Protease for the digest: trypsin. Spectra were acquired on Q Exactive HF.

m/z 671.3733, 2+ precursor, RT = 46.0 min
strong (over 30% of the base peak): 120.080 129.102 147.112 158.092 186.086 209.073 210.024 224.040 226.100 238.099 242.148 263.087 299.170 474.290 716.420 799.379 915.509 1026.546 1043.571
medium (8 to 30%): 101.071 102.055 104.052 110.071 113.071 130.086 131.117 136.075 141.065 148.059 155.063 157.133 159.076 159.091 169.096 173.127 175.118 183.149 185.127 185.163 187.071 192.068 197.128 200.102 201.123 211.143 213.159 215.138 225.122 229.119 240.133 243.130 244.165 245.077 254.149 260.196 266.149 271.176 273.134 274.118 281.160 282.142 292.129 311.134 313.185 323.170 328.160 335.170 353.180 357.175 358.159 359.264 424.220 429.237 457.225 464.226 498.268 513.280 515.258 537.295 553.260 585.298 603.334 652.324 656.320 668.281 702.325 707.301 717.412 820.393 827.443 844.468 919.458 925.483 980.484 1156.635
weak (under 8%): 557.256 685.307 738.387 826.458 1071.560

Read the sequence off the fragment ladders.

The precursor m/z of 671.3733 at charge 2+ translates to a neutral mass of 1340.732 Da.

The y series is read from the C-terminus and starts from water plus a proton (19.018):
y1 147.112: +128.094 = K
y2 260.196: +113.084 = L/I
y3 359.264: +99.068 = V
y4 474.290: +115.026 = D
y5 603.334: +129.044 = E
y6 716.420: +113.086 = L/I
y7 844.468: +128.048 = Q
y8 915.509: +71.041 = A
y9 1043.571: +128.062 = Q
Gap between the last y ion and the whole peptide (MH+): 298.17 = unidentified residues

Reading the b ions from the N-terminus, with a proton (1.007) as the start:
b2 186.086: +185.079 = a gap consistent with A + N, or G + Q
b3 299.170: +113.084 = L/I
b5 498.268: +199.098 = a gap consistent with A + Q

Reading, N- to C-terminus: [gap 185.079]LQAQLEDVLK (unresolved stretches are given as masses). I and L are not distinguished.

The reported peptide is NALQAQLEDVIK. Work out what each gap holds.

185.079: NA, 185.080 by calculation
The peptide's calculated mass is 1340.730 Da.

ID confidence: very high
Marked peaks:
147.112,y1 +K
260.196,y2 +I
359.264,y3 +V
474.290,y4 +D
603.334,y5 +E
716.420,y6 +L
844.468,y7 +Q
915.509,y8 +A
1043.571,y9 +Q
186.086,b2 +NA
299.170,b3 +L
498.268,b5 +QA
129.102,y1-18
130.086,y1-17
826.458,y7-18
827.443,y7-17
1026.546,y9-17
513.280,y9-18(2+)
281.160,b3-18
282.142,b3-17
158.092,a2
271.176,a3
313.185,ALQ internal
328.160,QAQ internal
358.159,LED internal
457.225,LEDV internal
101.071,Q immonium
102.055,E immonium